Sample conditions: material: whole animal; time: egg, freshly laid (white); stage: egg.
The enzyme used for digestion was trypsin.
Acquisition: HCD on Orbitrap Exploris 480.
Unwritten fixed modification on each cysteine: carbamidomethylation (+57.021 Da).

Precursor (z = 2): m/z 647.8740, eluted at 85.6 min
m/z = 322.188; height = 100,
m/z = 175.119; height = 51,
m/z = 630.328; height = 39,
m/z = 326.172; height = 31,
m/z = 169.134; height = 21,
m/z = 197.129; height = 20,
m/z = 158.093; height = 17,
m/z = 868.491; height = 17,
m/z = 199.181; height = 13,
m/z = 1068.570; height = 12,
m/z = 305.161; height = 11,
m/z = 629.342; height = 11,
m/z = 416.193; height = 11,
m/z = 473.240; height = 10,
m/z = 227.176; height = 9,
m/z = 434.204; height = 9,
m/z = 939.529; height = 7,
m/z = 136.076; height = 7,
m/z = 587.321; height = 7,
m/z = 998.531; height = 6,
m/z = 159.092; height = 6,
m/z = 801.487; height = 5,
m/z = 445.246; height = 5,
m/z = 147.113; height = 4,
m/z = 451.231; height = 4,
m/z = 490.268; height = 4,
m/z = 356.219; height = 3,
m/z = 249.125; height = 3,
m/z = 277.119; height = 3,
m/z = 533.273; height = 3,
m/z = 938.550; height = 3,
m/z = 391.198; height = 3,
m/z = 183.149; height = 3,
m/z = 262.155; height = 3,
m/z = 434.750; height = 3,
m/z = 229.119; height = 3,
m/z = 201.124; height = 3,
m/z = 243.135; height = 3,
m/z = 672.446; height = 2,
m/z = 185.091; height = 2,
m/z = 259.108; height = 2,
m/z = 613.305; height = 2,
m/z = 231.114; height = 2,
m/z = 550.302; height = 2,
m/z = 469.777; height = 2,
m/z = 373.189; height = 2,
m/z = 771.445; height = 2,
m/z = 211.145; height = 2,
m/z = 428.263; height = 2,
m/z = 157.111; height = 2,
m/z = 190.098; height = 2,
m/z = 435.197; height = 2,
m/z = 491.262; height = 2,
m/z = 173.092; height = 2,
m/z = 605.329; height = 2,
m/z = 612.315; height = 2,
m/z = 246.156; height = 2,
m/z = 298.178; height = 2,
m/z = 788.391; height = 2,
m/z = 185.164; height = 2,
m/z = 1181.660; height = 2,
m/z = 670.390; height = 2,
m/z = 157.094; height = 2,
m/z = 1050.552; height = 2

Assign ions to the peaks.
175.119 y(1) +R; 428.263 y(4) +VGP; 670.390 y(6) +LE; 771.445 y(7) +T; 868.491 y(8) +P; 434.750 y(8)^2+; 939.529 y(9) +A; 1068.570 y(10) +E; 1181.660 y(11) +L; 227.176 b(2) +IL; 356.219 b(3) +E; 158.093 y(1)-NH3; 1050.552 y(10)-H2O; 199.181 a(2)

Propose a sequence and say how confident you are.
ILEAPTLEVGPR (confidence 0.99)

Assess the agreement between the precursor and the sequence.
Error +3.2 ppm vs. calculated m/z 647.8719.

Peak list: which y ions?
y1, y4, y6, y7, y8, y9, y10 and y11.

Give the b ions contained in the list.
b2 and b3.